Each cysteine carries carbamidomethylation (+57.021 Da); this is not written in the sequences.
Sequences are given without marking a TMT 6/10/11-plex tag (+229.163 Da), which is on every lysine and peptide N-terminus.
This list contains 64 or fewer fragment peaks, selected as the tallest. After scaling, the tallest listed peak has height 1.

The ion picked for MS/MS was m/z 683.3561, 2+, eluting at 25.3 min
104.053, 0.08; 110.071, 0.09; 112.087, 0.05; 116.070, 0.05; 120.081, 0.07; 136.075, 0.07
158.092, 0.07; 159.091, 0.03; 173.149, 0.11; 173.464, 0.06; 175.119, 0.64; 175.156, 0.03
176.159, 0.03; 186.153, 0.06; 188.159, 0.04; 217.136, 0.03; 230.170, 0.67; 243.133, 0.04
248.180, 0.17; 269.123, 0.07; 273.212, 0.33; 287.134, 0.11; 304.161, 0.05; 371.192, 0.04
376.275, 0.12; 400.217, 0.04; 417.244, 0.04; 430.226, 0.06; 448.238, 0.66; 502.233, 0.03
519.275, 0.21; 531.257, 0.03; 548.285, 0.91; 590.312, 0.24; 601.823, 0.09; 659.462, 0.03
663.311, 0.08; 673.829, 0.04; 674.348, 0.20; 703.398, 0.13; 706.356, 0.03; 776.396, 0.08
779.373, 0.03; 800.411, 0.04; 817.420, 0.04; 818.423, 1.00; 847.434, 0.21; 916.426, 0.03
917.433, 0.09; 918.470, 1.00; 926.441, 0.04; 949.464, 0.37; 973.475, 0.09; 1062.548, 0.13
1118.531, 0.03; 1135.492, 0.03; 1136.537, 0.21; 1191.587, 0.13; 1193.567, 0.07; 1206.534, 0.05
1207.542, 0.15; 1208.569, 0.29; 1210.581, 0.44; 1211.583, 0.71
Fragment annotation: y1 = 175.119; y2 = 304.161; y3 = 417.244; y4 = 548.285; y5 = 663.311; y6 = 776.396; y7 = 847.434; y8 = 918.470; b1 = 448.238; b2 = 519.275; b3 = 590.312; b4 = 703.398; b5 = 818.423; b6 = 949.464; b7 = 1062.548; b8 = 1191.587; y1-NH3 = 158.092; y2-NH3 = 287.134; y3-NH3 = 400.217; y4-NH3 = 531.257; b5-H2O = 800.411; prec-H2O++ = 674.348; int. IE = 243.133; int. AALD = 371.192; M immonium = 104.053; R-NH3 immonium = 112.087; W immonium = 159.091; cleaved tag = 230.170
Proposed sequence: W(diox)AALDMIER, fairly high
Calculated monoisotopic mass: 1364.6961 Da
Precursor error: +1.1 ppm
Cleavages seen: 8 of 8
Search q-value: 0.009
Source protein: Acetyl-CoA hydrolase (CTHT_0015140, G0S1X1)
Position in protein: 87-95
Neutral mass: 1364.698 Da

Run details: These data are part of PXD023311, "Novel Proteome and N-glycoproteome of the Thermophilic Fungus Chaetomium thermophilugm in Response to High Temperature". This sample is of Thermochaetoides thermophila origin. Recorded for this sample: strain: CGMCC 3.17990; material: mycelium; medium: CCM medium; time: 3 days growth; temperature: 30, 50 and 55 °C mixed in one TMT set; fraction: 18. Digestion protease: trypsin. Setup: Q Exactive Plus, HCD.